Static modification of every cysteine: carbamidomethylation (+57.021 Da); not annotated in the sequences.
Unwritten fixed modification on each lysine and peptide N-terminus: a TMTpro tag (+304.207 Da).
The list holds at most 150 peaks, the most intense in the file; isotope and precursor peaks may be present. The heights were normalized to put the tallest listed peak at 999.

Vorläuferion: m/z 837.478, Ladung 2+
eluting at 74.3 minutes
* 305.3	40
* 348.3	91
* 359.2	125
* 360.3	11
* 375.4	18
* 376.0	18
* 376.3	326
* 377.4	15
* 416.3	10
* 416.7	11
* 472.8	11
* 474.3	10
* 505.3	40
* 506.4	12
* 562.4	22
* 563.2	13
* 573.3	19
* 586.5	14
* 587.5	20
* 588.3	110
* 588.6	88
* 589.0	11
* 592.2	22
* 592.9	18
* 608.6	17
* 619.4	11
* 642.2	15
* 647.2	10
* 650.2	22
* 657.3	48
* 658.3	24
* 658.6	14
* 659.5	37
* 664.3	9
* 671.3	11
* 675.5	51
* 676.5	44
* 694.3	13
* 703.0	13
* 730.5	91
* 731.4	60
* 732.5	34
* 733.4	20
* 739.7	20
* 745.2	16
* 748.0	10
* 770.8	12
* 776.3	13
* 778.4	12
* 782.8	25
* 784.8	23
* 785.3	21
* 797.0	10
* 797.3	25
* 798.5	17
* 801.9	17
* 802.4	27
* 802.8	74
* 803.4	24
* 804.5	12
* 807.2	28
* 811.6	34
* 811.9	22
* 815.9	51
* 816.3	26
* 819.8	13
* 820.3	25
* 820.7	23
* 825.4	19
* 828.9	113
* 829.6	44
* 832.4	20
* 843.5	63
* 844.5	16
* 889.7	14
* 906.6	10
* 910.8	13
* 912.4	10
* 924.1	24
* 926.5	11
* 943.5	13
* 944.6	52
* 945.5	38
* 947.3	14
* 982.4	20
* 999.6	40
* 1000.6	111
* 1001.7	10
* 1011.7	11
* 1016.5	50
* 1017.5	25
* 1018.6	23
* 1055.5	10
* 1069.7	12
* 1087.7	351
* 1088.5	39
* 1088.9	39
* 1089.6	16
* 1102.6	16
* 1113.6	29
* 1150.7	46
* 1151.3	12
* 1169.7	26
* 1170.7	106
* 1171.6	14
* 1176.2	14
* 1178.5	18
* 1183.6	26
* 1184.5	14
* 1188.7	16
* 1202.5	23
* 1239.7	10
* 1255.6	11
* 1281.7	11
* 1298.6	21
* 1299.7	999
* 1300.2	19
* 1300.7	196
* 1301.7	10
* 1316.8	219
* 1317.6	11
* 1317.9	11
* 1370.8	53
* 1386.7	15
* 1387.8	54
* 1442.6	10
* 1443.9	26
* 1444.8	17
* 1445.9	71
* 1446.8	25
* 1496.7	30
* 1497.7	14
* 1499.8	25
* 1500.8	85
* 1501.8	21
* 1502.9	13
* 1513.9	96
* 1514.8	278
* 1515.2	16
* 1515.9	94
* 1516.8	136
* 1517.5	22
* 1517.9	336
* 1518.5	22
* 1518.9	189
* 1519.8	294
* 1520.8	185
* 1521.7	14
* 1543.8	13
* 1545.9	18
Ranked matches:
* AEGIGVGEAVQALR: 0.90
Chemical formula: C66[13C]7H125N19[15N]2O23 | Calculated mass: 1672.9433 Da | Backbone bonds with an ion: 7 of 13 | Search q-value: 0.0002 | Observed mass: 1672.941 Da | Residues the ladder does not order: G5-V6, G7-Q11, A12-L13
Peak labels:
mz,ion
359.2,y3
843.5,y8
376.3,b1
505.3,b2
562.4,b3
675.5,b4
1499.8,b13
348.3,a1
360.3,y3 M+1
377.4,b1 M+1
506.4,b2 M+1
844.5,y8 M+1

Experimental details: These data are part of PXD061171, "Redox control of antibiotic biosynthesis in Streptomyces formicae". Material from Streptomyces formicae was analysed. Sample details: material: whole-cell biomass; medium: SFM agar; time: 5 days growth. Proteolysis was carried out with trypsin. The mass spectrometer used was Orbitrap Eclipse, with CID as the fragmentation method. The fragment scans are low resolution (about ±0.5 m/z).